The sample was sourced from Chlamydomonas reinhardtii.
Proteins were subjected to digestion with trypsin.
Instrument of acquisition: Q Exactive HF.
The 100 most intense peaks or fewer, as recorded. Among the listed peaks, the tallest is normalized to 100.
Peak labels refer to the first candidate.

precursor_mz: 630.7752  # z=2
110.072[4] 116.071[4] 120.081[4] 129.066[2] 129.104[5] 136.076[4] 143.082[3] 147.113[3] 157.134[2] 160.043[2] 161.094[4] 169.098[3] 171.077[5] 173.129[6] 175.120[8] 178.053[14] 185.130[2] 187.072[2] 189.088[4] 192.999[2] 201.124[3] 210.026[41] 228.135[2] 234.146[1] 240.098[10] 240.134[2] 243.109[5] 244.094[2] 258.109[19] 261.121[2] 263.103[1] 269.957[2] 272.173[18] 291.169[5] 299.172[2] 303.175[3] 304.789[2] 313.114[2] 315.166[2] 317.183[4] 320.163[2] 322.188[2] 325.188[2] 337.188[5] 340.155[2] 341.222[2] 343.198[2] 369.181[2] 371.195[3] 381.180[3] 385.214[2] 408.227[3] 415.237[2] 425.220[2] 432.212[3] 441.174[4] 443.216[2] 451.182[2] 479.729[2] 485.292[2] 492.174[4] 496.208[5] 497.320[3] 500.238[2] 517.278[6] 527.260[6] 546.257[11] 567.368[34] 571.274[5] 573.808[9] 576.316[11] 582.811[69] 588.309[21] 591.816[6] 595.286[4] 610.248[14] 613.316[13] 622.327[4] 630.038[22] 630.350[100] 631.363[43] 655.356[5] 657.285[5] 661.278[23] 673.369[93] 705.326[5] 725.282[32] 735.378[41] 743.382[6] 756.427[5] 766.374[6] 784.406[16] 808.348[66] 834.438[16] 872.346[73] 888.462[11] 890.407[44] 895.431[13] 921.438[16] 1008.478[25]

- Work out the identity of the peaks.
  147.113: y1+, 234.146: y2+, 381.180: y3+, 496.208: y4+, 610.248: y5+, 725.282: y6+, 872.346: y7+, 189.088: b2+, 317.183: y3-CH4SO+, 432.212: y4-CH4SO+, 546.257: y5-CH4SO+, 661.278: y6-CH4SO+, 808.348: y7-CH4SO+, 921.438: y8-CH4SO+, 171.077: b2-H2O+, 258.109: b3-H2O+, 371.195: b4-H2O+, 161.094: a2+, 120.081: Imm-F

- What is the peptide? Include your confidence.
  * STSLFDNDM[Oxidation]SK: confident, 99%